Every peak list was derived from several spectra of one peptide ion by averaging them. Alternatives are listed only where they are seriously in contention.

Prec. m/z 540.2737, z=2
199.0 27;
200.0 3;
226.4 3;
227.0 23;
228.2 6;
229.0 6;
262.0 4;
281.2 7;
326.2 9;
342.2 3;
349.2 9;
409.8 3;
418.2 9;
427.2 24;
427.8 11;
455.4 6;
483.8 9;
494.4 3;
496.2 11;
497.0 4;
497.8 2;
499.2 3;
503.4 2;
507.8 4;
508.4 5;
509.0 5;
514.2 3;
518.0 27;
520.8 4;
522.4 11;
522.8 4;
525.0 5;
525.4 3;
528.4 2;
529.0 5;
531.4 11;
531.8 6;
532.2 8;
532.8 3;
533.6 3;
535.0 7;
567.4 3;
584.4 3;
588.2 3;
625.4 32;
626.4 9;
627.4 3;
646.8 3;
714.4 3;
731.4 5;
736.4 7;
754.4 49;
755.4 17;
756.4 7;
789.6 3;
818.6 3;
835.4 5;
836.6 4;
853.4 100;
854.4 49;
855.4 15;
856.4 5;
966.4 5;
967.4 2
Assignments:
199.0: a2
227.0: b2
326.2: b3
349.2: y3
418.2: y7-H2O^2
455.4: b4
483.8: y8^2
496.2: y4
531.4: precursor-H2O^2
584.4: b5
625.4: y5
626.4: y5 isotope
731.4: b6
736.4: y6-H2O
754.4: y6
755.4: y6 isotope
818.6: b7
835.4: y7-H2O
853.4: y7
854.4: y7 isotope
966.4: y8
967.4: y8 isotope
Sequences that fit: {"ILVEEM(+15.99)SSR": "confident"}
Formula: C44H78N12O17S
Intensity explained: 63%
Residues whose order the peaks leave open: S8-R9

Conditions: Sample: Danio rerio. Fragmentation technique: CID. Expect fragment mass errors of up to 0.5 m/z.